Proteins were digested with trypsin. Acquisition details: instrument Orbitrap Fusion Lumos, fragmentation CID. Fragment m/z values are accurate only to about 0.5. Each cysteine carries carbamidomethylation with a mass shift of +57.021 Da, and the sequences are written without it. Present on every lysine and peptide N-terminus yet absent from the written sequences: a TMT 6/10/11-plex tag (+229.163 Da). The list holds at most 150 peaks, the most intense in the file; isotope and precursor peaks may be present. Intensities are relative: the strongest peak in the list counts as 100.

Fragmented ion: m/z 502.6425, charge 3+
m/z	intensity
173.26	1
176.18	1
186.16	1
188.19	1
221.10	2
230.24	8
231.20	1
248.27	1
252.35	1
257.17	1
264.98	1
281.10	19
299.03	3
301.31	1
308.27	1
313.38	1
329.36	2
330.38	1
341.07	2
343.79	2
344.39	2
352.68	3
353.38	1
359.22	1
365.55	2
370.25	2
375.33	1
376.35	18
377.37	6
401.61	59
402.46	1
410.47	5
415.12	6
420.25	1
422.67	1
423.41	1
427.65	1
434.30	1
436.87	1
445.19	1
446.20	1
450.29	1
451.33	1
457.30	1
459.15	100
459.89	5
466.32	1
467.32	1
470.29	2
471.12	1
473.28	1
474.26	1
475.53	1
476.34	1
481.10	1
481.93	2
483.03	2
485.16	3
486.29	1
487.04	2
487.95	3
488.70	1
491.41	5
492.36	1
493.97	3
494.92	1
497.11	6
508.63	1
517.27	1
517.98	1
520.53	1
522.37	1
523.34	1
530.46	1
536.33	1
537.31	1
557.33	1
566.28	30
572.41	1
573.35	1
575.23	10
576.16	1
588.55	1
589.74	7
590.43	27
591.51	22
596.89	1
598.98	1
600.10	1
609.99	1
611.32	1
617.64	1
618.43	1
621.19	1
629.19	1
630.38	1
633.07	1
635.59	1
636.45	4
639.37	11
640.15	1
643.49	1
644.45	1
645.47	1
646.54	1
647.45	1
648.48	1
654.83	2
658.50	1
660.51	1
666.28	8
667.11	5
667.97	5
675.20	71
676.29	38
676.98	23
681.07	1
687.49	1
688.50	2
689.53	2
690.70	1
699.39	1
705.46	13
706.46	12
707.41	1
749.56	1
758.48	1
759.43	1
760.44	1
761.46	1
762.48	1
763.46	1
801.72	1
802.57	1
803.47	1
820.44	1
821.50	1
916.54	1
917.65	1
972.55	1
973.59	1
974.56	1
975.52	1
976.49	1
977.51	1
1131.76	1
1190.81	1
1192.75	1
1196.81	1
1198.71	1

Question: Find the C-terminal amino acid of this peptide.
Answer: Lysine, i.e. K.

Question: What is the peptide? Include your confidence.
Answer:
* VKDDVDK (prob. 99%)

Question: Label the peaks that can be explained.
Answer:
376.35 y1
491.41 y2
590.43 y3
705.46 y4
589.74 y6^2
329.36 b1
401.61 b3^2
459.15 b4^2
566.28 b6^2
377.37 y1 M+1
492.36 y2 M+1

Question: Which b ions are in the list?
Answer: b1, b3, b4 and b6.